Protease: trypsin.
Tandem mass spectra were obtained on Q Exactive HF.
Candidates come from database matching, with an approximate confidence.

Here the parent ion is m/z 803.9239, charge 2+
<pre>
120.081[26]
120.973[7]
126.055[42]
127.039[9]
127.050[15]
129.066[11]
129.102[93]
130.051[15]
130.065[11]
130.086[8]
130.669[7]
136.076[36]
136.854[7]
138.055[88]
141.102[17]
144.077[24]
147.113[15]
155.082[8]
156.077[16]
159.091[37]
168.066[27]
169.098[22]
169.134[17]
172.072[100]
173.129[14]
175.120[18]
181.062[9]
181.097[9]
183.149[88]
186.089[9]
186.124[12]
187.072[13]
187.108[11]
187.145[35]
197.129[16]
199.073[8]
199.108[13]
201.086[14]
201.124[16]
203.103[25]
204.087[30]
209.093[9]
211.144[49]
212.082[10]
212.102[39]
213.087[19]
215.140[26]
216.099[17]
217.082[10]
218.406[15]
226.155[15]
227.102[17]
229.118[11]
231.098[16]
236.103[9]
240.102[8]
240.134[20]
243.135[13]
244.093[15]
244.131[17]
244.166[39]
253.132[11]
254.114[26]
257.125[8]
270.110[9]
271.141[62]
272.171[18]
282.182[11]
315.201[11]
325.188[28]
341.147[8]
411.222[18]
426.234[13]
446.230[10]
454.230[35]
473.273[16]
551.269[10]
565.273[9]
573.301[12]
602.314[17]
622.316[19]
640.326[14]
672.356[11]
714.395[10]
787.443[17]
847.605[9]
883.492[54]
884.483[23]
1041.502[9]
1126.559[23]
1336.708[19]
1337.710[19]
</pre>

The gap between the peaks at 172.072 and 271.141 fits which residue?
Gap 99.069: valine (V), residue mass 99.068.

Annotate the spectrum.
[(147.113, "y1"), (244.166, "y2"), (315.201, "y3"), (473.273, "y5"), (602.314, "y6"), (883.492, "y9"), (1126.559, "y11"), (1336.708, "y13"), (172.072, "b2"), (271.141, "b3"), (129.102, "y1-H2O"), (130.086, "y1-NH3"), (226.155, "y2-H2O"), (253.132, "b3-H2O"), (254.114, "b3-NH3"), (144.077, "a2"), (240.134, "int(AAP)"), (282.182, "int(PAI)"), (325.188, "int(PIN)"), (341.147, "int(NEP)"), (411.222, "int(EPAI)"), (454.230, "int(PINE)"), (622.316, "int(PINEPA)"), (1337.710, "y13 M+1")]

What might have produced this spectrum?
NGVPINEPAIESAAPK [0.98]

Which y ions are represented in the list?
y1, y2, y3, y5, y6, y9, y11 and y13.

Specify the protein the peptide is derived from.
Pre-mRNA-splicing factor cwc15 (IFM60648_01788, A0ABQ0ZYY0, Aspergillus lentulus), residues 68 to 83; the same sequence is also encoded elsewhere (other genes: 2).

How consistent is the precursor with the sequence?
Calc. m/z 803.9254, error -1.9 ppm.

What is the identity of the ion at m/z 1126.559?
The identity of the m/z 1126.559 peak is y11: the last 11 residues (NEPAIESAAPK), charge 1+.